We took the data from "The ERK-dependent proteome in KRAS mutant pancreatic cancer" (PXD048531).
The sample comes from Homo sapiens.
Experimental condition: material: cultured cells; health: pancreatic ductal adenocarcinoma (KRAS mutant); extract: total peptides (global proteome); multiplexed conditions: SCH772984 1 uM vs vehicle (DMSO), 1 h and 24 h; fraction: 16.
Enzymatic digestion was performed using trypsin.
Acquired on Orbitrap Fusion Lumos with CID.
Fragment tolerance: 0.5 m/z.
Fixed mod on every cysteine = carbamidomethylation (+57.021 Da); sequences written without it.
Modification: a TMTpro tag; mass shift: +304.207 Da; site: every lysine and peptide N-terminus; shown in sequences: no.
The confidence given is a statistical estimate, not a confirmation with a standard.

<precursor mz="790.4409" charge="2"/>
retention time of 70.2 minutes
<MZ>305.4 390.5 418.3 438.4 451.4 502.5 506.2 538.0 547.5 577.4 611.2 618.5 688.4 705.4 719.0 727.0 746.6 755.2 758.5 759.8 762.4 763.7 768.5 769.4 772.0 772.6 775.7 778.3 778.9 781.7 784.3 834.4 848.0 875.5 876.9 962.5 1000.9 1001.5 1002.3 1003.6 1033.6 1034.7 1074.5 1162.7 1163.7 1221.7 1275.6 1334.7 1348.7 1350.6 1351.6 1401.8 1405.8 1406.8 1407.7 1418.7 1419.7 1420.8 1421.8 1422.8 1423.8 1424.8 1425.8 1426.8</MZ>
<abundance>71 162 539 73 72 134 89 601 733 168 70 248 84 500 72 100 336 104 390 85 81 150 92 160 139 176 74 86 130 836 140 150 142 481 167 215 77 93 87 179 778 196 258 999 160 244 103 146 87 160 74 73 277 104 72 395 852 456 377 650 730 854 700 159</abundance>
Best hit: LEAQEQAFLAR
Posterior probability: 99%
Not ruled out: n/a
Modified residues: only the fixed ones
Chemical formula: C64[13C]7H115N17[15N]2O21
Calculated monoisotopic mass: 1578.8690 Da
Precursor error: -1.1 ppm
Backbone bonds with an ion: 10 of 10
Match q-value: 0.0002
Protein match: G patch domain-containing protein 4 (GPATCH4, Q5T3I0)
Residues: 174-184
Taxon: Homo sapiens
Neutral mass: 1578.867 Da
Stretches of unproven order: none
Peak annotations:
b1 418.3
y4 506.2
b2 547.5
y5 577.4
b3 618.5
y6-NH3 688.4
y6 705.4
b4 746.6
parent-H2O²⁺ 781.7
y7 834.4
b5 875.5
y8 962.5
b6 1003.6
y9 1033.6
y9+i 1034.7
b7 1074.5
y10 1162.7
y10+i 1163.7
b8 1221.7
b9 1334.7
b10 1405.8
b10+i 1406.8